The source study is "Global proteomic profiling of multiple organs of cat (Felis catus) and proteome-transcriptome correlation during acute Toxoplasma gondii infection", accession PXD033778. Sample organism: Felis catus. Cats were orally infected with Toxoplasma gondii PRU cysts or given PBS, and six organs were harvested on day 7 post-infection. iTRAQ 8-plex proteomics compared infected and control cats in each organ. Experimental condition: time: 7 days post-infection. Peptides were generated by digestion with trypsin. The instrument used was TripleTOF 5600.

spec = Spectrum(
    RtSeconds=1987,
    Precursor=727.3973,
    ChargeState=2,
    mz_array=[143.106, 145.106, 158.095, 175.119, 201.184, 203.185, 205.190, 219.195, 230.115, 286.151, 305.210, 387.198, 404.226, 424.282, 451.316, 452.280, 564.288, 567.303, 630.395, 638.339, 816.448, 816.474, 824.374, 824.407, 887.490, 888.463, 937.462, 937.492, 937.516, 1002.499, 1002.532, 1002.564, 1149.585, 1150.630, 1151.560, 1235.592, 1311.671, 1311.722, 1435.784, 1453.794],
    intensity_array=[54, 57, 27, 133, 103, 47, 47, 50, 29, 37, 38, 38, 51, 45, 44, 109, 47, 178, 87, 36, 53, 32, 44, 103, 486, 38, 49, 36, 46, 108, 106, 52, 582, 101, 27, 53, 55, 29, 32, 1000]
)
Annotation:
1453.794,prec
887.490,y(8)
567.303,b(2)
175.119,y(1)
452.280,b(1)
1002.532,y(9)
824.407,b(5)
630.395,y(5)
816.448,y(7)
404.226,y(3)
424.282,a(1)
387.198,y(3)-NH3
305.210,cleaved tag
286.151,y(2)-NH3
638.339,b(3)
937.492,b(6)
158.095,y(1)-NH3
First choice: [iTRAQ8plex]-FDAGELITQR - secure, 99%
Mass error: -5.4 ppm; Explained intensity: 60%; From protein: Prohibitin (PHB, A8WA76); Position in protein: 134-143; Organism: Felis catus; Residues the ladder does not order: G4-E5, T8-Q9